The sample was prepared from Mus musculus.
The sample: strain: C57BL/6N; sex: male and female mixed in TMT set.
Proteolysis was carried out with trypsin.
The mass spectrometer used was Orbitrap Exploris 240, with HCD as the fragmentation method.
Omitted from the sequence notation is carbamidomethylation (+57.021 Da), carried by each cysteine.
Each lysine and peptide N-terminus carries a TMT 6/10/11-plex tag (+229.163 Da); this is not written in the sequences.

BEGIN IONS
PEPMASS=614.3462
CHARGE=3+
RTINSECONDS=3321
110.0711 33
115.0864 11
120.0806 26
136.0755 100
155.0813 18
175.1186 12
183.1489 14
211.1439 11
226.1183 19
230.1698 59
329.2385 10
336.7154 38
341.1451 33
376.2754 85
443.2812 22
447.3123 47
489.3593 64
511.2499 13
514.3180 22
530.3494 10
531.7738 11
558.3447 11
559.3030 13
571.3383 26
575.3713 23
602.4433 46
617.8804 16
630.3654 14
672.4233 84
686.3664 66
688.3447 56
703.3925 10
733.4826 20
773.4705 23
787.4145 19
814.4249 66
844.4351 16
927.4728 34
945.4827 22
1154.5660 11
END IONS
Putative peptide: NSQEVGTYMLLK
Estimated confidence: firm, 99%
Also possible: nothing close
Elemental formula: C76[13C]8H139N17[15N]2O24S; Calculated mass: 1840.0170 Da; Error: -0.1 ppm; Explained intensity: 43%; Backbone bonds with an ion: 9 of 11; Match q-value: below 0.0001; Protein: Alanine--glyoxylate aminotransferase 2, mitochondrial (Agxt2, Q3UEG6)
Identified fragments:
376.2754: y1
489.3593: y2
602.4433: y3
733.4826: y4
559.3030: b3
688.3447: b4
787.4145: b5
844.4351: b6
945.4827: b7
927.4728: b7-H2O
136.0755: imm(Y)
230.1698: cleaved tag